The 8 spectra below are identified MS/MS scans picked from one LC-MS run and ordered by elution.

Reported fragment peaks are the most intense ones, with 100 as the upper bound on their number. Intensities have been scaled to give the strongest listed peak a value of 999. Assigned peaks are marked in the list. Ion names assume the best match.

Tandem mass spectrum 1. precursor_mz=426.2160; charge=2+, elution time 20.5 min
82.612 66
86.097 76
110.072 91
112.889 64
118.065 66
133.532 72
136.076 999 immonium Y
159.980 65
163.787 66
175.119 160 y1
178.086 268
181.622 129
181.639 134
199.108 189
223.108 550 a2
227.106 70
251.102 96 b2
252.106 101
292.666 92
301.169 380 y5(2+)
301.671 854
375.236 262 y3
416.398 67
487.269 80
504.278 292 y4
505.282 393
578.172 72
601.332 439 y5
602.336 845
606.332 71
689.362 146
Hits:
#1 YSPETVR (strong, 90%)
Explained intensity: 44%
Bond coverage: 4 of 6
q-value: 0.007
Observed mass: 850.417 Da

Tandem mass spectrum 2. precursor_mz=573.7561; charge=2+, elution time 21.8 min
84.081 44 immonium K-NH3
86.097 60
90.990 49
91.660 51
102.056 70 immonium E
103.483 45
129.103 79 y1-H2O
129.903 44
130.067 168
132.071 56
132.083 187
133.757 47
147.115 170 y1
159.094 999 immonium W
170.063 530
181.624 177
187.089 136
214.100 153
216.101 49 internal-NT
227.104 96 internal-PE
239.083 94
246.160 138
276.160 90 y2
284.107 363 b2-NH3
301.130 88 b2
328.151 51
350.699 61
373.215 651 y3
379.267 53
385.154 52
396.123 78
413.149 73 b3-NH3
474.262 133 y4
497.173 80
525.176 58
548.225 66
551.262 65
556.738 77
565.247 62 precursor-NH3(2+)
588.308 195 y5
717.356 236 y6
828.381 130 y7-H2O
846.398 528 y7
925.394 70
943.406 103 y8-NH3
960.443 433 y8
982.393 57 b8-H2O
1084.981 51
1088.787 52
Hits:
#1 WNEENTPEK (very strong, 99%)
Explained intensity: 63%
Bond coverage: 8 of 8
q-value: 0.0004
Observed mass: 1145.498 Da

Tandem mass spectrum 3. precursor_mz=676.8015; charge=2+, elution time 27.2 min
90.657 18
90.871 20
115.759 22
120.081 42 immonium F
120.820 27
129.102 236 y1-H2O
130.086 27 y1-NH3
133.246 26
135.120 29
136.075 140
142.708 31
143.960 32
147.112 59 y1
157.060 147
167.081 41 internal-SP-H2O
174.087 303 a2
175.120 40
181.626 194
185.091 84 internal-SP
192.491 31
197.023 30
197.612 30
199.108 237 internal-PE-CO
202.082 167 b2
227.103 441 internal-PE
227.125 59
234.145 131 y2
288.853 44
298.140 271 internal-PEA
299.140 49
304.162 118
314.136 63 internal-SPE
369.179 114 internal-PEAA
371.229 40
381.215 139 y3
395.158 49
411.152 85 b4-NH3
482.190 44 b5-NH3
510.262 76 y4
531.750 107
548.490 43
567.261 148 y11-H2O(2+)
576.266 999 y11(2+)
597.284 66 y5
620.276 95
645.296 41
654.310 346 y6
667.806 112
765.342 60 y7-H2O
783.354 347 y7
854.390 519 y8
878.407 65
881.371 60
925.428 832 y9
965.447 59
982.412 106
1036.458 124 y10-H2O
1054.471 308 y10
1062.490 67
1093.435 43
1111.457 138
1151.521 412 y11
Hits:
#1 NSPEAAEGSEFSK (very strong, 99%)
Explained intensity: 76%
Bond coverage: 11 of 12
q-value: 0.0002
Observed mass: 1351.588 Da

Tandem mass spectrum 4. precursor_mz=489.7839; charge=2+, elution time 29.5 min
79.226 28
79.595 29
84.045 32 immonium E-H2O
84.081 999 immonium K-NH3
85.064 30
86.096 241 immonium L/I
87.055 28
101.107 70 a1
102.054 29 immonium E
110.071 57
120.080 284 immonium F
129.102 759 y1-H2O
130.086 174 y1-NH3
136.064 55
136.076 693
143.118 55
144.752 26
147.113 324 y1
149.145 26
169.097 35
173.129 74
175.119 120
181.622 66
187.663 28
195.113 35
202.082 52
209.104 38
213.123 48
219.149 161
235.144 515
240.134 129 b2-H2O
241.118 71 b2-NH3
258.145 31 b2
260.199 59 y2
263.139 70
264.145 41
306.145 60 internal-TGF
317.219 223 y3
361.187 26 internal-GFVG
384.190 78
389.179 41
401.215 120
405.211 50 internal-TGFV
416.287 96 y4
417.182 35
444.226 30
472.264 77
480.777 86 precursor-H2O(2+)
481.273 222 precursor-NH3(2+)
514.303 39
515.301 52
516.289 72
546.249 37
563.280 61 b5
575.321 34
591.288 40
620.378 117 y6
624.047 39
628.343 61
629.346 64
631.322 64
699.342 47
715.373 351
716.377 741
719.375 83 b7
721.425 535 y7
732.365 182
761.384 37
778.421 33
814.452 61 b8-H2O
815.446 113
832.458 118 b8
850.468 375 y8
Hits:
#1 KETGFVGLK (very strong, 99%)
Explained intensity: 53%
Bond coverage: 7 of 8
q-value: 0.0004
Observed mass: 977.553 Da

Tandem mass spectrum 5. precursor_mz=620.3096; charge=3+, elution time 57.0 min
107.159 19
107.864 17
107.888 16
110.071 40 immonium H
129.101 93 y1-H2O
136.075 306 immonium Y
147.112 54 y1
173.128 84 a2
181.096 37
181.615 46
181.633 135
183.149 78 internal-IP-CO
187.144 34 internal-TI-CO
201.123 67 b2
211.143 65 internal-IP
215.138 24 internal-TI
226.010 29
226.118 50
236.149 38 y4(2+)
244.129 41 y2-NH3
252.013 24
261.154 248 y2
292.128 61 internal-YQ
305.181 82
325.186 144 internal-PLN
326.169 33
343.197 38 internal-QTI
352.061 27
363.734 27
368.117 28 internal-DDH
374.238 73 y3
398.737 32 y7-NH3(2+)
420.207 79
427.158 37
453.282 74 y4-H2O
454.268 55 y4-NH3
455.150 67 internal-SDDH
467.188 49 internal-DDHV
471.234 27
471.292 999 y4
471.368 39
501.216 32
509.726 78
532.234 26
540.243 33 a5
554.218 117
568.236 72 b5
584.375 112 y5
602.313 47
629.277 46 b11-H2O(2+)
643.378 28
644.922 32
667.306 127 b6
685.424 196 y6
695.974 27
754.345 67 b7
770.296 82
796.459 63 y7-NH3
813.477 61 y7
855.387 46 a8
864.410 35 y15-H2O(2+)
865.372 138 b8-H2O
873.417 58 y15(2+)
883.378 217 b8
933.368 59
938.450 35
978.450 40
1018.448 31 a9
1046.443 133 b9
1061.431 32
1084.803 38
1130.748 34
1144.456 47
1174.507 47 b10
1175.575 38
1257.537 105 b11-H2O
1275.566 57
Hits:
#1 ISDDHVSEYQTIPLNK (very strong, 99%)
Explained intensity: 74%
Bond coverage: 13 of 15
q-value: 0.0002
Protein: COP9 signalosome complex subunit 5a (CSN5A, Q8LAZ7)
Species: Arabidopsis thaliana
Observed mass: 1857.907 Da

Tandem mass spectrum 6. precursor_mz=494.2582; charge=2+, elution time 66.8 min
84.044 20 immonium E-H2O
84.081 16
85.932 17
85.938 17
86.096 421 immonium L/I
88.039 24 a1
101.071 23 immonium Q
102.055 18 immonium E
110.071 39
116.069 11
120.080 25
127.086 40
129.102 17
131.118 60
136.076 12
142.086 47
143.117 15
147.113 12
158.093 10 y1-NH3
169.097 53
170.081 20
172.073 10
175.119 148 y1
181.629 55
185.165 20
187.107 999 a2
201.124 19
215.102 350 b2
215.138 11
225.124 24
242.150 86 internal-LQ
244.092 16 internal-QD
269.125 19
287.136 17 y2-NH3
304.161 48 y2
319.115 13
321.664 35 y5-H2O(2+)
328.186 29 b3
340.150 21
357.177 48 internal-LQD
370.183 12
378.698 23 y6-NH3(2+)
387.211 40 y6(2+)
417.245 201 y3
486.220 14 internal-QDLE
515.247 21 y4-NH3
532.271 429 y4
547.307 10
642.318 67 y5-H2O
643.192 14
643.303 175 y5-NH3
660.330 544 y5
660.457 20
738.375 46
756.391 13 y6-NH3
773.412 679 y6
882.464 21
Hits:
#1 DVLQDLER (very strong, 99%)
Explained intensity: 86%
Bond coverage: 6 of 7
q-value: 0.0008
Observed mass: 986.502 Da

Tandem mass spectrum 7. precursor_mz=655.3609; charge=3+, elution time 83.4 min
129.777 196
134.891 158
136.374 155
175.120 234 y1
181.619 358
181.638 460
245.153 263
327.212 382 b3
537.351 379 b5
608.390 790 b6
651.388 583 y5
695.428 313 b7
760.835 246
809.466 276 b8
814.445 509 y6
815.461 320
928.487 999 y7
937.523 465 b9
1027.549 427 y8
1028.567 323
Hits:
#1 RGIPLASNQVNYSLIYR (very strong, 99%)
Explained intensity: 68%
Bond coverage: 10 of 16
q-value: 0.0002
Observed mass: 1963.061 Da

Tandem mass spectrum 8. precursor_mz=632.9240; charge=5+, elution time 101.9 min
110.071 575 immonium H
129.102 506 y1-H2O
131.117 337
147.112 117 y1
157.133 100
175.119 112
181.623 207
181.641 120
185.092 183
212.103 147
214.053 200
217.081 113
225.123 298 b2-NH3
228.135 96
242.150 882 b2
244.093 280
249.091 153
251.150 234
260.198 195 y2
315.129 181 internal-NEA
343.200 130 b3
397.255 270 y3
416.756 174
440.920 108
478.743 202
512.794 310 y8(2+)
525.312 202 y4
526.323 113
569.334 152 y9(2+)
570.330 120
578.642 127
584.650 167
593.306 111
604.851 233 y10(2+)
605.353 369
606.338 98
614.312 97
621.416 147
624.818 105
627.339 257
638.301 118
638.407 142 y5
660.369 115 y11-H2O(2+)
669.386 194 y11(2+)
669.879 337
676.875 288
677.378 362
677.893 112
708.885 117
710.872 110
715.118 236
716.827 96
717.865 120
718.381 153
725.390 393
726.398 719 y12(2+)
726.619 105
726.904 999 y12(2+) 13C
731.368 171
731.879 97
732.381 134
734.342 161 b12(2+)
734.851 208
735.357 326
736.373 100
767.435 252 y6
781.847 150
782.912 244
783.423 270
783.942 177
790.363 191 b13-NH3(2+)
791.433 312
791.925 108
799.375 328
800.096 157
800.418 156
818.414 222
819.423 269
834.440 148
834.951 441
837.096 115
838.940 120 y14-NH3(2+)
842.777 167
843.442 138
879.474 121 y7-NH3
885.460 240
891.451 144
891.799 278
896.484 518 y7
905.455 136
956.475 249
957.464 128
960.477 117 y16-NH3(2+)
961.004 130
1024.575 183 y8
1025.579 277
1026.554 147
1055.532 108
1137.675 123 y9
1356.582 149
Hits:
#1 LQTM[+15.9949]EQQVHLQDELNEALKEEIQHLK (very strong, 99%)
Explained intensity: 37%
Bond coverage: 15 of 25
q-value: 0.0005
Observed mass: 3159.584 Da

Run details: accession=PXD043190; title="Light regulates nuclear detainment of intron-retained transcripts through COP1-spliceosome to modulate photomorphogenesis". Sample organism: Arabidopsis thaliana. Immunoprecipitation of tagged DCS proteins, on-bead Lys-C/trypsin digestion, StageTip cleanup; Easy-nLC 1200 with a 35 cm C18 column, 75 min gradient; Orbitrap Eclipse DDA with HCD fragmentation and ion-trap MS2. Recorded for this sample: genotype: DCS3 overexpression (HA tag); treatment: immunoprecipitation bait DCS3 (HA tag). Proteins were proteolysed with trypsin. Fragment ions were generated by HCD.